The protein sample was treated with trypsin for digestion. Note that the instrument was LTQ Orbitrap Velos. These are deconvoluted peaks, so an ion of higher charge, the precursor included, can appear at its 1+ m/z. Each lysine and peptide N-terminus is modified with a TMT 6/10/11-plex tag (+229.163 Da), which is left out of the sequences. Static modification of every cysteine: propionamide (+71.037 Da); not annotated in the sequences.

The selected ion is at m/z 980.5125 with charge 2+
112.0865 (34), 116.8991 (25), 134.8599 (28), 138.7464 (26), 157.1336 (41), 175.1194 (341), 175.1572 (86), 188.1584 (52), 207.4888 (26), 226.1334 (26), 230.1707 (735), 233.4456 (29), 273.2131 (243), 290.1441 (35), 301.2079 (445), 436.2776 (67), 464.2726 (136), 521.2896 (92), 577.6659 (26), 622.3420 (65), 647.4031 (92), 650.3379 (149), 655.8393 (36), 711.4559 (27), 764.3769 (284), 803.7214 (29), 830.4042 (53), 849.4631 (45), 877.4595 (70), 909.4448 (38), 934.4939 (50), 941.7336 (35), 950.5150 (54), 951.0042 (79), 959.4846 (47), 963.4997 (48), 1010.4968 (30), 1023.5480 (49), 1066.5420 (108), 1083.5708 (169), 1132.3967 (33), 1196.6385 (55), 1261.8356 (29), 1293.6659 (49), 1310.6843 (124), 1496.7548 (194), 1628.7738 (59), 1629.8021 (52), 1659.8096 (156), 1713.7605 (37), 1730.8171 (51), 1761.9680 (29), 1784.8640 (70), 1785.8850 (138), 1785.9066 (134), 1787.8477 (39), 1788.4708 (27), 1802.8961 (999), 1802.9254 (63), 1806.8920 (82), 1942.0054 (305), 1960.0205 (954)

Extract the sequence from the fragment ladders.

Precursor at m/z 980.5125 and 2+, hence neutral mass 1959.010 Da.

y series, C-terminal end first, starting from the mass of water plus a proton (19.018):
y1 175.1194: +156.1016 = R
y2 290.1441: +115.0247 = D
y3 647.4031: +357.2590 = K(+229.16)
y(n) 1083.5708: +436.1677 = a gap (residues unknown)
y(n) 1196.6385: +113.0677 = L/I
y(n) 1310.6843: +114.0458 = N
y(n) 1496.7548: +186.0705 = a gap (could be W, or A + D, or E + G, in either order)
y(n) 1659.8096: +163.0548 = Y
From the final y ion to the whole peptide (MH+): 300.21 = A with the terminal +229.16

b ladder, starting at 1.007 for a proton, read from the N-terminus:
b1 301.2079: +300.2006 = A with the terminal +229.16
b2 464.2726: +163.0647 = Y
b3 521.2896: +57.0170 = G
b4 650.3379: +129.0483 = E
b5 764.3769: +114.0390 = N
b6 877.4595: +113.0826 = L/I
b7 934.4939: +57.0344 = G
b(n) 1785.9066: +851.4127 = a gap (residues unknown)
Interval from the last b ion to the full peptide (MH+ less H2O): 156.10 = R

The complement of y 647.4031 lies 379.13 from b 934.4939: a gap (residues unknown)

Sequence with mass gaps: AYGENLG[gap 379.13]KDR. I and L are not distinguished.

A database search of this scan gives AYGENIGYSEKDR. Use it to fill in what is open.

Gap 379.13 -> YSE (379.138)
The whole peptide comes to 1959.010 Da, against 1959.010 measured.

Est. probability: 0.99
Identified fragments: 112.09 Imm-R-NH3; 175.12 y1; 230.17 intact tag; 273.21 a1; 290.14 y2; 301.21 b1; 436.28 a2; 464.27 b2; 521.29 b3; 622.34 a4; 647.40 y3; 650.34 b4; 655.84 y9++; 764.38 b5; 830.40 y12++; 849.46 a6; 877.46 b6; 934.49 b7; 1066.54 y7-NH3; 1083.57 y7; 1196.64 y8; 1293.67 y9-NH3; 1310.68 y9; 1496.75 y11; 1659.81 y12; 1785.91 b12; 1960.02 p